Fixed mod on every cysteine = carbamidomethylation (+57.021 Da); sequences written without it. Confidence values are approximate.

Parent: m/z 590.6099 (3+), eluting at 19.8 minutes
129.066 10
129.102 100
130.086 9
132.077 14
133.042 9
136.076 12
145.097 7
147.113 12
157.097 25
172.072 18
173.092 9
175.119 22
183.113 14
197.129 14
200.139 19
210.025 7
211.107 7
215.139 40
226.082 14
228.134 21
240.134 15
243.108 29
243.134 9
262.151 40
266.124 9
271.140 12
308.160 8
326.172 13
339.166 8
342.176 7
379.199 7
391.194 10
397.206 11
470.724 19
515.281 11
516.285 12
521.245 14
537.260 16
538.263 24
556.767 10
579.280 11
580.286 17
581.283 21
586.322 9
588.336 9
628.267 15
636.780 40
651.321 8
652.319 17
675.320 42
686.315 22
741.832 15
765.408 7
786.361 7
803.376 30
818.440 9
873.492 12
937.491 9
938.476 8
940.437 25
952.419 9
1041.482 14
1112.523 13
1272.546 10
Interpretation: [Carbamyl]-LNQVCATHQHFESR [99%]
Mods: carbamylation on the N-terminus | Chemical formula: C73H112N26O24S | Calculated mass: 1768.8064 Da | Error: +0.9 ppm | Explained intensity: 59% | Cleavages seen: 13 of 13 | Protein: Unconventional myosin-Ib (MYO1B, O43795) | Residues: 479-492 | Protein's organism: Homo sapiens
Assigned peaks: 175.119 [y1], 262.151 [y2], 391.194 [y3], 538.263 [y4], 675.320 [y5], 803.376 [y6], 940.437 [y7], 470.724 [y7²⁺], 1041.482 [y8], 521.245 [y8²⁺], 1112.523 [y9], 556.767 [y9²⁺], 1272.546 [y10], 636.780 [y10²⁺], 686.315 [y11²⁺], 157.097 [b1], 271.140 [b2], 628.267 [y10-NH3²⁺], 741.832 [y12-NH3²⁺], 129.102 [a1], 145.097 [int. AT-CO], 173.092 [int. AT], 200.139 [int. QV-CO], 228.134 [int. QV], 243.108 [int. NQ], 266.124 [int. HQ], 342.176 [int. NQV], 133.042 [imm(C(cam))]

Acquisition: The sample under study is from Homo sapiens. The sample: material: lung tissue; clinical group: adjacent non-tumor lung; method: label-free LC-MS/MS, Q Exactive, basic reversed-phase fractionation; fraction: bRPLC fraction 01. The protease here was trypsin. How were the ions fragmented? By HCD.